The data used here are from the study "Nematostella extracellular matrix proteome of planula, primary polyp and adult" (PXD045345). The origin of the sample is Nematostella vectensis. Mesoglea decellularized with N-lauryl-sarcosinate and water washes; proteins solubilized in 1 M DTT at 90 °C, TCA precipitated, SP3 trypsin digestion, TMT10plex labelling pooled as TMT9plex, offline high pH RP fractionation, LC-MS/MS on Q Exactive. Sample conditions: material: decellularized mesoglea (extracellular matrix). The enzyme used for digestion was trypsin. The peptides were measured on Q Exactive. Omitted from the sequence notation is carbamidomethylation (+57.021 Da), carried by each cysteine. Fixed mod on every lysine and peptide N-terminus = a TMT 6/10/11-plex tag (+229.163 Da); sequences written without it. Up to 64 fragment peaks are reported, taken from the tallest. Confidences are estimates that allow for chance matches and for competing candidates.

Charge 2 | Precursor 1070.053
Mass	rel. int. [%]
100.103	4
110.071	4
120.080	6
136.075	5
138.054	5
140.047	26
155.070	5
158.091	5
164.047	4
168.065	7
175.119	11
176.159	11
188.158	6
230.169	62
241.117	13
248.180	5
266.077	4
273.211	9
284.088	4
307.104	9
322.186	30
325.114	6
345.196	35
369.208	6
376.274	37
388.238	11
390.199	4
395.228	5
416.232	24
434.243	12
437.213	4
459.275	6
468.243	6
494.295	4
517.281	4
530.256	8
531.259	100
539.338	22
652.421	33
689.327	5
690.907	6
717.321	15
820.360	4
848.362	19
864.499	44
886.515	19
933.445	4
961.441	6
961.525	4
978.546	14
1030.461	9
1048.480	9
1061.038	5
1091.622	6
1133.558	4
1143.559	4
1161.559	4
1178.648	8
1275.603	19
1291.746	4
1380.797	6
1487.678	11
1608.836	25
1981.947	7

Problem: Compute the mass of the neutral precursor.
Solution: Mass (neutral) 2138.091 Da, computed as (m/z − 1.00728) × 2.

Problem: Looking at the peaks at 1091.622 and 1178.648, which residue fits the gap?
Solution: The residue mass of serine (S) is 87.032, which matches the gap of 87.026.

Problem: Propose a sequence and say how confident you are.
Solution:
* DAN[+0.9840]GEMLSLNPDLYK, firm, 99%

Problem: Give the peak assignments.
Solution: 136.075 -> imm Y | 230.169 -> whole tag | 345.196 -> b1 | 376.274 -> y1 | 388.238 -> a2 | 416.232 -> b2 | 531.259 -> b3 | 539.338 -> y2 | 652.421 -> y3 | 689.327 -> a5 | 717.321 -> b5 | 848.362 -> b6 | 864.499 -> y5 | 933.445 -> a7 | 961.441 -> b7 | 961.525 -> y6-NH3 | 978.546 -> y6 | 1030.461 -> b8-H2O | 1048.480 -> b8 | 1061.038 -> precursor-H2O 2+ | 1091.622 -> y7 | 1143.559 -> b9-H2O | 1161.559 -> b9 | 1178.648 -> y8 | 1275.603 -> b10 | 1291.746 -> y9 | 1487.678 -> b12 | 1608.836 -> y12

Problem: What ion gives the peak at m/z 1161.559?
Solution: The identity of the m/z 1161.559 peak is b9: the first 9 residues (DANGEMLSL), charge 1+.

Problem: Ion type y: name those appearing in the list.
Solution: y1, y2, y3, y5, y6, y7, y8, y9 and y12.

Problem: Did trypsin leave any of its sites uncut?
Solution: Count: 0.

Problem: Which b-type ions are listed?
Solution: b1, b2, b3, b5, b6, b7, b8, b9, b10 and b12.